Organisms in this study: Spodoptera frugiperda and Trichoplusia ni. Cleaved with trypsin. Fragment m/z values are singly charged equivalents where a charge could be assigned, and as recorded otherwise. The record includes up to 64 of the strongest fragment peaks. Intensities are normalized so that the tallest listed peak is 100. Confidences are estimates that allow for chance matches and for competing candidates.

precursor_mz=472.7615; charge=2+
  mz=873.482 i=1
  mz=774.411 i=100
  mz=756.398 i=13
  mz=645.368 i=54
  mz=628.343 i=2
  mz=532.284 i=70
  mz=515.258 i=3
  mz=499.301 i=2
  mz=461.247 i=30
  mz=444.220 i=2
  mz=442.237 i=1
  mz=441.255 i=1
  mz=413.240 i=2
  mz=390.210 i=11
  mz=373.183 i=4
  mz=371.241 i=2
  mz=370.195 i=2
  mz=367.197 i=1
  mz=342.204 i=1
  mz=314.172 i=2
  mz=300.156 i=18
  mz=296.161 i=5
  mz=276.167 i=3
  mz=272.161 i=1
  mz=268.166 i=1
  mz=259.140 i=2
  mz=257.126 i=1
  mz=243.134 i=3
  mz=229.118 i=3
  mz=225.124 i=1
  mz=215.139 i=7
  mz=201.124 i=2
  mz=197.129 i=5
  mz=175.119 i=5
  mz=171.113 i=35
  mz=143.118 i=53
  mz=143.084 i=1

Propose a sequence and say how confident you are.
{"AVELAANTR": 0.99}

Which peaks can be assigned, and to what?
143.118 → a2
171.113 → b2
175.119 → y1
201.124 → int VE-28
215.139 → int EL-28
225.124 → int EL-18
229.118 → int VE
243.134 → int EL
257.126 → int AAN
259.140 → y2-17
272.161 → a3
276.167 → y2
296.161 → int ELA-18
300.156 → b3
314.172 → int ELA
342.204 → int VEL
373.183 → y3-17
390.210 → y3
413.240 → b4
444.220 → y4-17
461.247 → y4
515.258 → y5-17
532.284 → y5
628.343 → y6-17
645.368 → y6
756.398 → y7-18
774.411 → y7
873.482 → y8

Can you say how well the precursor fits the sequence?
Theoretical m/z = 472.7616, thus error = -0.3 ppm.

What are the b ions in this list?
b2, b3 and b4.